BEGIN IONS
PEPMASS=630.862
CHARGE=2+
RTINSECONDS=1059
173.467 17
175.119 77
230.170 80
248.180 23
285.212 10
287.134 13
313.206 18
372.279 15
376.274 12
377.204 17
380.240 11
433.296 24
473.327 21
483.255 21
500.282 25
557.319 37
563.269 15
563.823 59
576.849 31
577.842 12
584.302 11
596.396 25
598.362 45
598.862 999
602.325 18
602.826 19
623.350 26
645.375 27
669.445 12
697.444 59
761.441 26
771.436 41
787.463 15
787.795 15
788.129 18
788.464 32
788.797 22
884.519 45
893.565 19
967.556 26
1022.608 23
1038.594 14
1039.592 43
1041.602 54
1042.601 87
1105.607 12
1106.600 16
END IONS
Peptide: [+229.1629]-M[+15.9949]LGLTPVER
Confidence: fairly high, 90%
Not ruled out: -
Monoisotopic mass: 1259.7110 Da
Explained intensity: 65%
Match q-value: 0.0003
Protein match: arginine--tRNA ligase (CTHT_0039930, G0S8Q1)
Observed mass: 1259.709 Da
Order taken from the database: G3-T5, P6-E8
Explained peaks: [(175.119, "y1"), (230.170, "whole tag"), (287.134, "y2-NH3"), (377.204, "b1"), (483.255, "y4-NH3"), (500.282, "y4"), (584.302, "y5-NH3"), (596.396, "b4-CH4SO"), (598.862, "prec-CH4SO++"), (697.444, "b5-CH4SO"), (761.441, "b5"), (771.436, "y7"), (884.519, "y8"), (893.565, "b7-CH4SO"), (1022.608, "b8-CH4SO")]

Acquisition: Material from Thermochaetoides thermophila was analysed. Recorded for this sample: strain: CGMCC 3.17990; material: mycelium; medium: CCM medium; time: 3 days growth; temperature: 30, 50 and 55 °C mixed in one TMT set; fraction: 8. Protease for the digest: trypsin. Instrument: Q Exactive Plus, HCD.